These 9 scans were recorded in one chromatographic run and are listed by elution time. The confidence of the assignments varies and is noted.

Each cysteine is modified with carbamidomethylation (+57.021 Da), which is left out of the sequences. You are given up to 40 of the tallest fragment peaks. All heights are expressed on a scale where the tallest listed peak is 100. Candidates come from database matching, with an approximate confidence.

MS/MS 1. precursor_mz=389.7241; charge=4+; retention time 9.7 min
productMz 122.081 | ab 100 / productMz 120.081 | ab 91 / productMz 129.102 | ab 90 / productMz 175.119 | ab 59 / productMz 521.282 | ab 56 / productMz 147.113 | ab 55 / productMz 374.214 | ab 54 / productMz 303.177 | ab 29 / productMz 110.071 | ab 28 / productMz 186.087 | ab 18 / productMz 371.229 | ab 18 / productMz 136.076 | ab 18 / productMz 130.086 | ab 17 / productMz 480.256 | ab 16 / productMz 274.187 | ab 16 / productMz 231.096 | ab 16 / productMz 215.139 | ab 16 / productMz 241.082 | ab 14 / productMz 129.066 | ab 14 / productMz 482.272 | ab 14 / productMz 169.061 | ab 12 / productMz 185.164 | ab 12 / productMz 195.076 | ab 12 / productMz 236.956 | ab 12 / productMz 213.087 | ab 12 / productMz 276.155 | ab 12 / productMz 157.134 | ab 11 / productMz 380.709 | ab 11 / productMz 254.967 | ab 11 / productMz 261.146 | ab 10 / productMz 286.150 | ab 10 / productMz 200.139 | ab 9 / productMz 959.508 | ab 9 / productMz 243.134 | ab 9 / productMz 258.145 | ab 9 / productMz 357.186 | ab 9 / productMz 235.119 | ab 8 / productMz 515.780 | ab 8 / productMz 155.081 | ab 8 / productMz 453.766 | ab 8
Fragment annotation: 482.272 (y4), 959.508 (y9), 480.256 (y9(2+)), 186.087 (b2 +GQ), 169.061 (b2-17), 110.071 (Imm-H)
Possible identities:
- GQVLAKPGSVHPHKT [0.60]

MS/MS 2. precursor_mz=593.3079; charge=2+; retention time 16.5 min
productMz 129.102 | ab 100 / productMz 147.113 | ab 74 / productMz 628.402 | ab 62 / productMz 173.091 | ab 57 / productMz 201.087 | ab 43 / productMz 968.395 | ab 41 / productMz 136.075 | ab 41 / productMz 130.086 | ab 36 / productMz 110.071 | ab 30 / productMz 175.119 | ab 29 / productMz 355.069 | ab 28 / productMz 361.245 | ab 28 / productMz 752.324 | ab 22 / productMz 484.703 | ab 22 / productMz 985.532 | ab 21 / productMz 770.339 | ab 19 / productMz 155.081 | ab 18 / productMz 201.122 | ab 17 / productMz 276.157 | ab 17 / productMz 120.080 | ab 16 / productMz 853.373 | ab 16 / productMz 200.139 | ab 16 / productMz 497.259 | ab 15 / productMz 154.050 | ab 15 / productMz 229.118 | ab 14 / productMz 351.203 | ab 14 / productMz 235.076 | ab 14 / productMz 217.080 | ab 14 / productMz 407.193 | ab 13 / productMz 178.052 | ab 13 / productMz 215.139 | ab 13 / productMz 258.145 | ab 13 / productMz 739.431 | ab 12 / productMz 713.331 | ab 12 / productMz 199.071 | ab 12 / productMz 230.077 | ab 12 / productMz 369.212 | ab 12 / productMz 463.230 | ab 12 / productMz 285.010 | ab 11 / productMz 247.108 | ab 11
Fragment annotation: 147.113 (y1 +K), 361.245 (y3 +TI), 628.402 (y6 +PAV), 985.532 (y9 +DNQ), 201.087 (b2 +AE), 129.102 (y1-18), 130.086 (y1-17), 739.431 (y7-17), 173.091 (a2), 369.212 (internal PAVT)
Possible identities:
- AEDNQPAVTIK [0.80]

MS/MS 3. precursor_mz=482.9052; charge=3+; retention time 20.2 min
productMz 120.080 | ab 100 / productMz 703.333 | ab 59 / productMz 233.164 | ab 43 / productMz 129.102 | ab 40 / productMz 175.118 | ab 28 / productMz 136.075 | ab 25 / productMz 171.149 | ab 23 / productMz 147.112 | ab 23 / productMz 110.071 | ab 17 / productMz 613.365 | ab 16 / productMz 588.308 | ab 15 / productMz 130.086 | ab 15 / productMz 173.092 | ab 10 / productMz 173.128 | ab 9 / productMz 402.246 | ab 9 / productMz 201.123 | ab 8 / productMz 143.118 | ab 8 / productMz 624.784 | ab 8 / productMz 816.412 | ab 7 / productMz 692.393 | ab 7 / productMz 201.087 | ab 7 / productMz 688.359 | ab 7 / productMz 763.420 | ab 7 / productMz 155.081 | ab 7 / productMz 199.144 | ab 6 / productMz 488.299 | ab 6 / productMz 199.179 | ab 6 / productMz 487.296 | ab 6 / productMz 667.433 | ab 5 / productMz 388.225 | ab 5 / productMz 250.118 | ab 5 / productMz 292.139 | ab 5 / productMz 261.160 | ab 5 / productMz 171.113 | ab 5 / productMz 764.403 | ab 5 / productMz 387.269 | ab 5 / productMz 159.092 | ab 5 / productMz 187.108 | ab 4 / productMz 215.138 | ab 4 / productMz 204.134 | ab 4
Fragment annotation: 147.112 (y1 +K), 624.784 (y11(2+)), 199.144 (b2 +VV), 129.102 (y1-18), 130.086 (y1-17), 171.149 (a2)
Possible identities:
- VVDDDDAVRDSLK [0.60]

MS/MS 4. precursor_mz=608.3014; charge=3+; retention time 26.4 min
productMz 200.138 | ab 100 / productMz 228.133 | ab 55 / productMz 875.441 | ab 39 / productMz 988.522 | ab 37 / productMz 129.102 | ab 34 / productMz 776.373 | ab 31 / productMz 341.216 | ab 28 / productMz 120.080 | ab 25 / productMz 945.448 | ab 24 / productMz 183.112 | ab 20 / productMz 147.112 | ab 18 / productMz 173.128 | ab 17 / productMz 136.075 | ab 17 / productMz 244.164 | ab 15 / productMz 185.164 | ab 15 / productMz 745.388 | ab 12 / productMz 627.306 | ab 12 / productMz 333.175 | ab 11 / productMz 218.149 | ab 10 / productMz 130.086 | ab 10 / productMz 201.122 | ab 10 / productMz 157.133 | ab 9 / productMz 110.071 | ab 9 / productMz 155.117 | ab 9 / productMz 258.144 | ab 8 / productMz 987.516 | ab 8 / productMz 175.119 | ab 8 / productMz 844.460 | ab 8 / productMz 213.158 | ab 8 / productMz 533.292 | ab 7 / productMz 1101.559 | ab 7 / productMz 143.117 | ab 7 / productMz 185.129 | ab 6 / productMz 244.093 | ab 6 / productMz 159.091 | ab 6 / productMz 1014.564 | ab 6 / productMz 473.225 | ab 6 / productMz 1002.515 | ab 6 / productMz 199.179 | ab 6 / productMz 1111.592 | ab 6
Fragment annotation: 147.112 (y1 +K), 945.448 (y8), 473.225 (y8(2+)), 129.102 (y1-18), 130.086 (y1-17), 258.144 (y2-18), 120.080 (Imm-F)
Possible identities:
- FQQTM(ox)ILPDN(deam)VDKEK [0.40]

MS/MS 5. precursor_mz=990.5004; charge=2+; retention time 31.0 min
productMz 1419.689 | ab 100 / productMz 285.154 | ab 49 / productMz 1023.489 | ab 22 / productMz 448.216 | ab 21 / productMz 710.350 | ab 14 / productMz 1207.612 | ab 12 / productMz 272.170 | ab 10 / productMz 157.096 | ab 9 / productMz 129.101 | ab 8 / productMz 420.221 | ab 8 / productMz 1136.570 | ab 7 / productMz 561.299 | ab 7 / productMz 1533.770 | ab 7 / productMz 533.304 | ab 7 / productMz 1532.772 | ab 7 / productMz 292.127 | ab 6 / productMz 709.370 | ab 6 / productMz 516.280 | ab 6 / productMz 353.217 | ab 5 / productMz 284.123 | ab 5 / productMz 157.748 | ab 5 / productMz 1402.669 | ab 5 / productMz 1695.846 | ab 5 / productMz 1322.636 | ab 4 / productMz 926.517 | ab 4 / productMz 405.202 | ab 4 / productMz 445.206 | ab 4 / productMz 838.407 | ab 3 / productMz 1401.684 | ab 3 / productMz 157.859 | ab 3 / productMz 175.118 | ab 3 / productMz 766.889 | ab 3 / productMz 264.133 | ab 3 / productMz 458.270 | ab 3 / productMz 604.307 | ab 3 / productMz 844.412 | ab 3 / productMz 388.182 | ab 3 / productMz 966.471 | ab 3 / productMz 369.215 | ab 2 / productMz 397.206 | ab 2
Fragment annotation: 175.118 (y1 +R), 272.170 (y2 +P), 458.270 (y4 +SV), 709.370 (y7 +GGH), 838.407 (y8 +E), 966.471 (y9 +Q), 1023.489 (y10 +G), 1136.570 (y11 +I), 1207.612 (y12 +A), 604.307 (y12(2+)), 1322.636 (y13 +D), 1419.689 (y14 +P), 710.350 (y14(2+)), 1532.772 (y15 +L), 766.889 (y15(2+)), 1695.846 (y16 +Y), 157.096 (b2 +GV), 285.154 (b3 +Q), 448.216 (b4 +Y), 561.299 (b5 +L), 844.412 (b8 +PDA), 1401.684 (y14-18), 1402.669 (y14-17), 129.101 (a2), 420.221 (a4), 533.304 (a5), 264.133 (internal QY-28), 284.123 (internal PDA), 292.127 (internal QY), 397.206 (internal LPDA), 1533.770 (y15 13C)
Possible identities:
- GVQYLPDAIGQEGGHSVPR [0.99]
Explained intensity: 91%

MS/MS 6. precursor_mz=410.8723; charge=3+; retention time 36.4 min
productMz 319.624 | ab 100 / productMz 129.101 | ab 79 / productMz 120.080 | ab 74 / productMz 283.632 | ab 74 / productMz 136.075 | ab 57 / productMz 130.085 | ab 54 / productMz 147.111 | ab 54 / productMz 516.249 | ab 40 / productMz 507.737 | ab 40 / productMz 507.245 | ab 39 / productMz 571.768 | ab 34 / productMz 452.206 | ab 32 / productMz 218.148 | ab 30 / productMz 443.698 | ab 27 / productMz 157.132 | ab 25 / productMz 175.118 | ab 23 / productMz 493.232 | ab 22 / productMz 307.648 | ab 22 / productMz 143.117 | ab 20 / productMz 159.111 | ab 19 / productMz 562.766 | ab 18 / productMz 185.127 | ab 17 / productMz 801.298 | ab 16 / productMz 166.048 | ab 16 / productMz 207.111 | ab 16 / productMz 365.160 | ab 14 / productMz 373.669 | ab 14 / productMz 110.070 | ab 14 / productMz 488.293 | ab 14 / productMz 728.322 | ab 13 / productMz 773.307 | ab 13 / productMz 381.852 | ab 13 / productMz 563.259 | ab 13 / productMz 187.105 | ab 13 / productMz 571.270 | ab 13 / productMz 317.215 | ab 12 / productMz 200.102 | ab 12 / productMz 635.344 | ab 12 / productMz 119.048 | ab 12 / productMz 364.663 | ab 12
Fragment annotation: 147.111 (y1 +K), 218.148 (y2 +A), 317.215 (y3 +V), 159.111 (y3(2+)), 373.669 (y6(2+) +D(ca)YL), 516.249 (y9(2+) +SVV), 200.102 (b2 +AQ), 801.298 (b7), 129.101 (y1-18), 130.085 (y1-17), 728.322 (y6-18), 364.663 (y6-18(2+)), 365.160 (y6-17(2+)), 507.245 (y9-18(2+)), 507.737 (y9-17(2+)), 571.768 (y10-17(2+)), 773.307 (a7), 187.105 (internal SV), 136.075 (Imm-Y)
Possible identities:
- AQSVVDYLVAK + a calcium ion in place of two protons (+37.947 Da) (site open) [0.90]

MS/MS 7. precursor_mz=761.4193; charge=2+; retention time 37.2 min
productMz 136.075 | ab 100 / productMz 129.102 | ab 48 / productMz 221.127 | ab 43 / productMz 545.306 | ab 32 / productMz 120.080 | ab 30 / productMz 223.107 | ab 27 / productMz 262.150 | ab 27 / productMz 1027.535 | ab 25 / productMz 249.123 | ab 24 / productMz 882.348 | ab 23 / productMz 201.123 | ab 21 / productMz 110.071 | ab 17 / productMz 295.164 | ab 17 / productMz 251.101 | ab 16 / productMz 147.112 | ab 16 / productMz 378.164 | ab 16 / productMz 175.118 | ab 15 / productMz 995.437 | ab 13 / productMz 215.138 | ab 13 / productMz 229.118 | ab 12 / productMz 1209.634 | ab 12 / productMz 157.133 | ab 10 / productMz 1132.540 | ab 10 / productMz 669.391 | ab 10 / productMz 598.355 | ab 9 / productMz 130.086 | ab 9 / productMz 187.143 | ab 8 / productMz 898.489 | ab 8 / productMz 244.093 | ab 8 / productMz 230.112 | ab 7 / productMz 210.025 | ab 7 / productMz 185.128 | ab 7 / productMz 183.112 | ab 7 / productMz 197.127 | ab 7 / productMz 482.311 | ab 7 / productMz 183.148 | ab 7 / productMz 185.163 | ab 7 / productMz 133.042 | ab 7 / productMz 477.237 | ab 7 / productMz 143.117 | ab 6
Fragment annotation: 295.164 (y2 +YL), 598.355 (b6), 669.391 (b7 +A), 898.489 (b9 +TQ), 1027.535 (b10 +E), 1209.634 (b12-18), 136.075 (Imm-Y)
Possible identities:
- KVVDGVATQEISYL [0.80]

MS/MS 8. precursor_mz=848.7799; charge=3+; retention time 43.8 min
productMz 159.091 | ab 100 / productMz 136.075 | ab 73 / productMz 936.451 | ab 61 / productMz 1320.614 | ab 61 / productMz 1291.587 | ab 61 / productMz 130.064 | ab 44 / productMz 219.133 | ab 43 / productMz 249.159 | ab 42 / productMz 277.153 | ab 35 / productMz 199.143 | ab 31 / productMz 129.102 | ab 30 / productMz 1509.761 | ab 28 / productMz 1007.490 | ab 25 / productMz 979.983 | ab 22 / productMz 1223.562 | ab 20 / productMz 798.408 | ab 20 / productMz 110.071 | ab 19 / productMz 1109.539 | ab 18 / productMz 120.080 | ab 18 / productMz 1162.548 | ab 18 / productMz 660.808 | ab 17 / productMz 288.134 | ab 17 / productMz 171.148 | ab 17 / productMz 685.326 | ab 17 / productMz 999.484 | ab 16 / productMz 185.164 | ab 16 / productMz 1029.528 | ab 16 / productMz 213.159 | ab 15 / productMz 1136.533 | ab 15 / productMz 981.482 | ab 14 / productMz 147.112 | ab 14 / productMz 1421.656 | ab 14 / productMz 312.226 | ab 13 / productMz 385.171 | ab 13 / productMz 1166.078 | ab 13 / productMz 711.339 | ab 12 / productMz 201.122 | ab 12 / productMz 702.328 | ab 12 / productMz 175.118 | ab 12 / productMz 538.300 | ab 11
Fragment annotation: none made
Possible identities: none found

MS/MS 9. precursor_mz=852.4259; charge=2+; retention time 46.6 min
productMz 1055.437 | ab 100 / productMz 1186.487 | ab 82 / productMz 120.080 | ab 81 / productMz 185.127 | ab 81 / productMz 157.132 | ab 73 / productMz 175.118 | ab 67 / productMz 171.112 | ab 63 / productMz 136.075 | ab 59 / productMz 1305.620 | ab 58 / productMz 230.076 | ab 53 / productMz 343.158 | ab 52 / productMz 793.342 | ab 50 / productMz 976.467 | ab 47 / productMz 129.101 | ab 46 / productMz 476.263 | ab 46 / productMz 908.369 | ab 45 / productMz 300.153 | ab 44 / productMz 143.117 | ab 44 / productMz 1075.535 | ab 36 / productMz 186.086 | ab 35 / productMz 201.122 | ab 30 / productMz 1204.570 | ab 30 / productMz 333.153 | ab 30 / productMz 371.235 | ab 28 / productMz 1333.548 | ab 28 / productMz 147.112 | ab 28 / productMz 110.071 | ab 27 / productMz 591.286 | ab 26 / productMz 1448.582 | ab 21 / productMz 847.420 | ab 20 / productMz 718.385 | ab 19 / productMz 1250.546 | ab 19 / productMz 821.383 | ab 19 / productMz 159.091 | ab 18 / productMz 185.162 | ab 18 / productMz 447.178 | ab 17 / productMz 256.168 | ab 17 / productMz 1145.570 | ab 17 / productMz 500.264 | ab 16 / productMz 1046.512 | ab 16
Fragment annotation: 175.118 (y1 +R), 371.235 (y3 +PV), 718.385 (y6 +AFE), 847.420 (y7 +E), 976.467 (y8 +E), 1075.535 (y9 +V), 1305.620 (y11 +TE), 171.112 (b2 +GL), 300.153 (b3 +E), 500.264 (b5 +VT), 1204.570 (b11), 143.117 (a2), 120.080 (Imm-F)
Possible identities:
- GLEVTEVEEAFEPVR [0.99]
Explained intensity: 34%

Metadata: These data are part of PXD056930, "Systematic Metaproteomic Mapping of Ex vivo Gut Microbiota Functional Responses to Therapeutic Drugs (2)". Conditions of this sample: organism: human gut metagenome; material: feces (ex vivo cultured gut microbiota). The peptides come from proteins digested with trypsin. Fragmentation: HCD; instrument: Orbitrap Exploris 480.